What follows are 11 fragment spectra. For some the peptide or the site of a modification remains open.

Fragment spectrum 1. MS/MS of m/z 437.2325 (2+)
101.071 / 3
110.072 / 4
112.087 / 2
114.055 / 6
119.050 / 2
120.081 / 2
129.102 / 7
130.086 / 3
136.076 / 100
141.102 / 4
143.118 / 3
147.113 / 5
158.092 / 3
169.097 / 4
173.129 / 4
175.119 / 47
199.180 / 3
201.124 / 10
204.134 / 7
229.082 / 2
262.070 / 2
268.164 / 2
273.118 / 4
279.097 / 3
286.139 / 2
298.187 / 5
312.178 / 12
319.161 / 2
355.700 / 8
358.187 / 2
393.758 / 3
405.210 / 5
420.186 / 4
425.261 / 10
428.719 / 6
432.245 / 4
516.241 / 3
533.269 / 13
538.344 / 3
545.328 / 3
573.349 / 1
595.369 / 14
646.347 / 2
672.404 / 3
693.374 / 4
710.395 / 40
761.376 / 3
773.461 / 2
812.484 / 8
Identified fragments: none
Peptide call: unidentified

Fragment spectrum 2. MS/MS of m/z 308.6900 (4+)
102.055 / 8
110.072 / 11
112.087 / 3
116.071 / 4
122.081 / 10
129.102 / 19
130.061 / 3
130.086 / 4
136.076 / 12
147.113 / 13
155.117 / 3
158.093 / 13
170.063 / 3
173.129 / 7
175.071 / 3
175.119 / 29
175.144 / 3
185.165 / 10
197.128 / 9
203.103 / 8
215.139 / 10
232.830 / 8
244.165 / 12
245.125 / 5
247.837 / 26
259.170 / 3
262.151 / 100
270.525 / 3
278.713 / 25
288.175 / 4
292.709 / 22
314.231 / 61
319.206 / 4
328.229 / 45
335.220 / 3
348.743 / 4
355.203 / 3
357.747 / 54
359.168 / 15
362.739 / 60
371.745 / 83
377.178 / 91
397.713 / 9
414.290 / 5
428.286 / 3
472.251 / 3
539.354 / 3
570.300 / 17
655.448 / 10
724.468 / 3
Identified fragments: none
Peptide call: unknown

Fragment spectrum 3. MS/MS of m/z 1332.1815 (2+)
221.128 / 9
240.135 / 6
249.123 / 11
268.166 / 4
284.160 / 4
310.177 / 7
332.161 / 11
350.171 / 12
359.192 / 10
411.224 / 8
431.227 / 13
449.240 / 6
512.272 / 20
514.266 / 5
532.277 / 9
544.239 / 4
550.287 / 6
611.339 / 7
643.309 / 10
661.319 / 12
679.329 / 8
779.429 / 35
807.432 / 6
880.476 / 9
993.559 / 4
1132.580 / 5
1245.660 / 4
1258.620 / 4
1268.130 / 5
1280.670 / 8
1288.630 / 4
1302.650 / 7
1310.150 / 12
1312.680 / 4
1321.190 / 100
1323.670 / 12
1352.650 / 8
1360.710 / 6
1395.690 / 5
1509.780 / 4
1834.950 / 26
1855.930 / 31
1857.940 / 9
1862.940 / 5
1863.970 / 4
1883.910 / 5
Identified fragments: none
Peptide call: no confident match

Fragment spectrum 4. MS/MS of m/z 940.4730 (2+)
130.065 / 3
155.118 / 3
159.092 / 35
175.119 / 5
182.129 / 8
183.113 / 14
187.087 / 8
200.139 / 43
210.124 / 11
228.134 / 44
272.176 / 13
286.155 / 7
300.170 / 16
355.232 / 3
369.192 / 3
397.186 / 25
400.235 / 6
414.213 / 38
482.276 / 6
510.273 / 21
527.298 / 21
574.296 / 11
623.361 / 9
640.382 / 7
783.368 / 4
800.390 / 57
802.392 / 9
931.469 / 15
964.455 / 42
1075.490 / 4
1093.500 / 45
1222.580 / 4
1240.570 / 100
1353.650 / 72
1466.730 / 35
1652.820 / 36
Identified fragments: none
Peptide call: no confident match

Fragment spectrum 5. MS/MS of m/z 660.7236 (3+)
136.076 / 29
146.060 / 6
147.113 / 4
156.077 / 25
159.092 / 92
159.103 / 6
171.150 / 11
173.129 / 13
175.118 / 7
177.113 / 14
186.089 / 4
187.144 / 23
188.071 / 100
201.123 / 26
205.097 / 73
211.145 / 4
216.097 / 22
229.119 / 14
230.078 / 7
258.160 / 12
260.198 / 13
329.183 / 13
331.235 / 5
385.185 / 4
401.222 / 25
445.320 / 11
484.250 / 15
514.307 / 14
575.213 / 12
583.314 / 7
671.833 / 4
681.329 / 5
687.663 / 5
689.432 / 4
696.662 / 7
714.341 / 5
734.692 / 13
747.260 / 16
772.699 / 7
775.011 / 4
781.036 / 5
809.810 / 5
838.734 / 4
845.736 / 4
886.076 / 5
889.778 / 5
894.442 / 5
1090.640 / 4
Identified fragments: none
Peptide call: no peptide assigned

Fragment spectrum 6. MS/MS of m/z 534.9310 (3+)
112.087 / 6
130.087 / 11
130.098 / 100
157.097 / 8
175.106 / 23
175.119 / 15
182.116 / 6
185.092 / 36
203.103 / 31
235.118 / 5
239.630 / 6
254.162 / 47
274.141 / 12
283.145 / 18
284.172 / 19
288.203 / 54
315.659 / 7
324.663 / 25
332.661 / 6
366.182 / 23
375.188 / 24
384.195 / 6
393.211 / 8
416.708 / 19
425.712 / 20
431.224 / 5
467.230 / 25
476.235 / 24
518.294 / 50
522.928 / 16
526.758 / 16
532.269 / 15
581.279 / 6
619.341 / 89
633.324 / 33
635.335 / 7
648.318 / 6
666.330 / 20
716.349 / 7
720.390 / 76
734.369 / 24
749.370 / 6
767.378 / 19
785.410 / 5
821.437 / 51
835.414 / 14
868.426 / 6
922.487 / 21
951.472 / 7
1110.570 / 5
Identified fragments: none
Peptide call: no reliable match

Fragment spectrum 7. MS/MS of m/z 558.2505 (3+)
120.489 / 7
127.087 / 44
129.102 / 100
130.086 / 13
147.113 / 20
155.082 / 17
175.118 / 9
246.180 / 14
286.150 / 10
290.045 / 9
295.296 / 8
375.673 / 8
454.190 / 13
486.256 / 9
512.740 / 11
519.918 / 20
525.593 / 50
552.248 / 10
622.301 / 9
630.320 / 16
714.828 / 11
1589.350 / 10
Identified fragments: none
Peptide call: unidentified

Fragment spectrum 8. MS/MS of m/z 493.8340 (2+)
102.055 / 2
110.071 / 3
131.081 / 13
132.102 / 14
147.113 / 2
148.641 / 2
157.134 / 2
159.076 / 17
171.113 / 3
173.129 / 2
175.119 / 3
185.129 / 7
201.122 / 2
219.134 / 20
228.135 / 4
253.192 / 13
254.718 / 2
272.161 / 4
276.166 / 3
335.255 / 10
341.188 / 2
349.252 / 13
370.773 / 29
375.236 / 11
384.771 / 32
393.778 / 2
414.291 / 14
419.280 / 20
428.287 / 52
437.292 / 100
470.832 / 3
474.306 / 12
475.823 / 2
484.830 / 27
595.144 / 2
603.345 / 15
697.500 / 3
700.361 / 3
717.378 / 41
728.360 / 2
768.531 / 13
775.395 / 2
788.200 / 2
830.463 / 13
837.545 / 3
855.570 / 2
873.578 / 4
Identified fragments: none
Peptide call: unidentified

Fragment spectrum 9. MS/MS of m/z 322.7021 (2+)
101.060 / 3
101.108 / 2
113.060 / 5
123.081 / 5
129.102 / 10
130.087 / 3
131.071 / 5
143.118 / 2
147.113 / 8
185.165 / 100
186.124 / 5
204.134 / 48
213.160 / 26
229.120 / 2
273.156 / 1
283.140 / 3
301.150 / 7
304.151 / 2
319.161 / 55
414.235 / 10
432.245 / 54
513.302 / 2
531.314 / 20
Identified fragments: none
Peptide call: no reliable match

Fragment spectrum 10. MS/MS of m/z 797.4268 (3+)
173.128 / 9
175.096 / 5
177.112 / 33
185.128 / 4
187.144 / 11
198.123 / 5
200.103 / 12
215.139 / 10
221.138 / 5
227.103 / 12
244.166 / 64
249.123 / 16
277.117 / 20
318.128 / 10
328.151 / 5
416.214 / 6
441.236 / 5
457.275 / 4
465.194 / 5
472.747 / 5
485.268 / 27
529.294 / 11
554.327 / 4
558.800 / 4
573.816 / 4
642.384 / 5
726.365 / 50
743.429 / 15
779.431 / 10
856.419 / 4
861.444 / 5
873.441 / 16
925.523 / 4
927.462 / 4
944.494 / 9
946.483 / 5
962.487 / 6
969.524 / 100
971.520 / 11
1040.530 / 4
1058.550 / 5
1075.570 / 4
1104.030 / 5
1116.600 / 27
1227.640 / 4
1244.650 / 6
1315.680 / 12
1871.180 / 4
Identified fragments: none
Peptide call: none found

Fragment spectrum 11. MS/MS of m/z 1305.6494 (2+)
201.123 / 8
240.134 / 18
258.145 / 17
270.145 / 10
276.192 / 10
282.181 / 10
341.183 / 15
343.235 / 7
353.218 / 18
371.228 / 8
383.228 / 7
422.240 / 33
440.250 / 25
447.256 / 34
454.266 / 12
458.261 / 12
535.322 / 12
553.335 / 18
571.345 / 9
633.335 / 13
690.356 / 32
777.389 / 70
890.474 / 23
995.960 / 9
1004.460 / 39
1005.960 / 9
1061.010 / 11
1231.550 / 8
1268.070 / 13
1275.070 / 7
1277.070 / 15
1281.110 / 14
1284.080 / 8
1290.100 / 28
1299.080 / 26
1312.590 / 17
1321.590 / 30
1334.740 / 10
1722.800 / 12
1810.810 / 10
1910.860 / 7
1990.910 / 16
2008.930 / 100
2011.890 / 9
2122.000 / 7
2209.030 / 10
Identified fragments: none
Peptide call: none found

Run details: The sample analysed here came from Mus musculus. The proteins underwent trypsin digestion. Mass spectrometer used: Q Exactive.